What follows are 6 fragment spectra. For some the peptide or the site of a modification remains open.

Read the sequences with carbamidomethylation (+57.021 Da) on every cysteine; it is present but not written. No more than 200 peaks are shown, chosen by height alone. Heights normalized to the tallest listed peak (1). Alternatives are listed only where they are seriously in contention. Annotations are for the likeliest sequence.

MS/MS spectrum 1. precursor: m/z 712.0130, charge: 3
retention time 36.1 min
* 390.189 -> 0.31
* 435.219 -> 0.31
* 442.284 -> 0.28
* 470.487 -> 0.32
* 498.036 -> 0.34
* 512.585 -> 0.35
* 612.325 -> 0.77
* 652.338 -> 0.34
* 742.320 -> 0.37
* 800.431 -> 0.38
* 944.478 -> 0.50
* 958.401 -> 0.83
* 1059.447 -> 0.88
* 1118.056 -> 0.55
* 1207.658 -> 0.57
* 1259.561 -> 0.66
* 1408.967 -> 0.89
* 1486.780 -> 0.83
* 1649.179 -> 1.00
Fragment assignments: y6 (742.320), y8 (958.401), y9 (1059.447), y11 (1259.561), b9-H2O (944.478)
Peptide: QALQSAYLSLTSESDYTEK [tentative, 60%]

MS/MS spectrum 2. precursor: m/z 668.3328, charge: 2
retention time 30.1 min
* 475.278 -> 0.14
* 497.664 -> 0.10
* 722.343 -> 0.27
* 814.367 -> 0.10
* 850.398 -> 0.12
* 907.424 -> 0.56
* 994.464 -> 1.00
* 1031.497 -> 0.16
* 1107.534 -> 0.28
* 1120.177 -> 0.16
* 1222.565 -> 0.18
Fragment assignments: y8 (907.424), y9 (994.464), y10 (1107.534), y11 (1222.565)
Peptide: LDISYPNSSPSR [good, 90%]
Monoisotopic mass: 1334.6466 Da

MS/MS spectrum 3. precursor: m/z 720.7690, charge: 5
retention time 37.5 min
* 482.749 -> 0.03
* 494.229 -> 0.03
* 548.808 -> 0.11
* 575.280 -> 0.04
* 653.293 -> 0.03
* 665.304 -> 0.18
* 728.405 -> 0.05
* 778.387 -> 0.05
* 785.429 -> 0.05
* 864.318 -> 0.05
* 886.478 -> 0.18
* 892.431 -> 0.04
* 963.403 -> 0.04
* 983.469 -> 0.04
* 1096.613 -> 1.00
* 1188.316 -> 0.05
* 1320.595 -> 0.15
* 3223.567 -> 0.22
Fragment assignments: y7 (728.405), y8 (785.429), y9 (886.478), y11 (1096.613), y11 2+ (548.808), b7 (665.304), b8 (778.387), b9 (892.431), b14 (1320.595)
Peptide: HAGDLGNINANADGVAETTIVDNQIPLTGPNSVVGR [good, 90%]
Monoisotopic mass: 3598.7976 Da
Protein match: Superoxide dismutase [Cu-Zn] 2, chloroplastic (CSD2, O78310)

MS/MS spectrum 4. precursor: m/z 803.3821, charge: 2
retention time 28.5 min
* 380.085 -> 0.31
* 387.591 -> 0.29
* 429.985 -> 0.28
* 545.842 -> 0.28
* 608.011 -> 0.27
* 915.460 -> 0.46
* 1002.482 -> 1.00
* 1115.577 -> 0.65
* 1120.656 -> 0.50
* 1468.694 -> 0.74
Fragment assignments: y9 (915.460), y10 (1002.482), y11 (1115.577)
Peptide: GVSSCLSGETAVDPAR [tentative, 60%]

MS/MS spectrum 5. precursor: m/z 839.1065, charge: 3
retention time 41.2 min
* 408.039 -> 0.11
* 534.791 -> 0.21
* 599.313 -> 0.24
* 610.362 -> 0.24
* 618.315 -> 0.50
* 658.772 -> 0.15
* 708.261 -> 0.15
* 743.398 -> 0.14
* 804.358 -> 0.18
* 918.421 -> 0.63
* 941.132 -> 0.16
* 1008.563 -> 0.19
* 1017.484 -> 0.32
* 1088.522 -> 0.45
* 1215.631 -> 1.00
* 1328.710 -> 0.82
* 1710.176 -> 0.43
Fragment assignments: y6 (618.315), y9 (918.421), y10 (1017.484), y11 (1088.522), b7 (610.362), b12 (1215.631), b13 (1328.710)
Peptide: IPGGATLIFDTELVAVNGEPSSEAK [good, 90%]
Monoisotopic mass: 2514.2853 Da

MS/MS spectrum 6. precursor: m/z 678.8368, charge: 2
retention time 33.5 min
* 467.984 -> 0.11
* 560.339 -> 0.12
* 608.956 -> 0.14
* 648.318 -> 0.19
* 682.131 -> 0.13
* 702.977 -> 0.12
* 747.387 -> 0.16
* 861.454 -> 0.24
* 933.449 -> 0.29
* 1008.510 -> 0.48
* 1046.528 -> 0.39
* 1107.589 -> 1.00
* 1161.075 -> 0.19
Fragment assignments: y7 (648.318), y8 (747.387), y10 (933.449), y11 (1046.528)
Peptide: FYLGEVGNGAAMK [good, 90%]
Monoisotopic mass: 1355.6544 Da

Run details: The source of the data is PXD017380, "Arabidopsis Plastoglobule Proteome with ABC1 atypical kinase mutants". Organism of origin: Arabidopsis thaliana. Thylakoids pelleted from leaf homogenate; plastoglobules released by sonication and floated on sucrose, lyophilized; SDS-PAGE, lanes cut into 7 or 9 slices, in-gel trypsin digestion; label-free nano-LC-MS/MS on Q Exactive. The protease here was trypsin. Source instrument: Q Exactive.